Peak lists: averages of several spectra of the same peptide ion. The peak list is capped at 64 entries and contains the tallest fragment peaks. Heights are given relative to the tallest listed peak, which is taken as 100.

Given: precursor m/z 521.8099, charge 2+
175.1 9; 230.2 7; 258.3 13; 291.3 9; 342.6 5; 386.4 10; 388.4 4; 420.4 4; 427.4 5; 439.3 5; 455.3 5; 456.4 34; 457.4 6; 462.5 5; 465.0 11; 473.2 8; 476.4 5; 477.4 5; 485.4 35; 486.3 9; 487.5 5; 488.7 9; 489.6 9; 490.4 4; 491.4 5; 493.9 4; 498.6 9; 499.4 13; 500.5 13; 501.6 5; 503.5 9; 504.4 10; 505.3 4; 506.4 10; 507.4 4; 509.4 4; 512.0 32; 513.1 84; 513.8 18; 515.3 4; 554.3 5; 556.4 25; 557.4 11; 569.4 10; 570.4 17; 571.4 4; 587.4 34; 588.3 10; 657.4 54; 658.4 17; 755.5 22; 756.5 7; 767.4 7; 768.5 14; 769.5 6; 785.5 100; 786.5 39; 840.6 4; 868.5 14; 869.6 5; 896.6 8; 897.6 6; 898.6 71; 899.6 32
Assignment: [iTRAQ4plex]-LQSNPALR
Reliability: 0.99
Also possible: -
Chemical formula: C42[13C]3H79N14[15N]O13
Calculated monoisotopic mass: 1041.6053 Da
Residues the ladder does not order: P5-A6
Labelled peaks: {"y1": 175.1, "a1": 230.2, "b1": 258.3, "b2": 386.4, "y4-NH3": 439.3, "b3-H2O": 455.3, "y4": 456.4, "y4 isotope": 457.4, "b3": 473.2, "prec-H2O^2+": 513.1, "b4-H2O": 569.4, "y5": 570.4, "y5 isotope": 571.4, "b4": 587.4, "b4 isotope": 588.3, "y6": 657.4, "y6 isotope": 658.4, "b6": 755.5, "b6 isotope": 756.5, "y7-H2O": 767.4, "y7-NH3": 768.5, "y7-NH3 isotope": 769.5, "y7": 785.5, "y7 isotope": 786.5, "a7": 840.6, "b7": 868.5, "b7 isotope": 869.6}

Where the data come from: In terms of species, the sample is from Arabidopsis thaliana. MS/MS fragmentation: CID. MS2 resolution: low (0.5 m/z tolerance).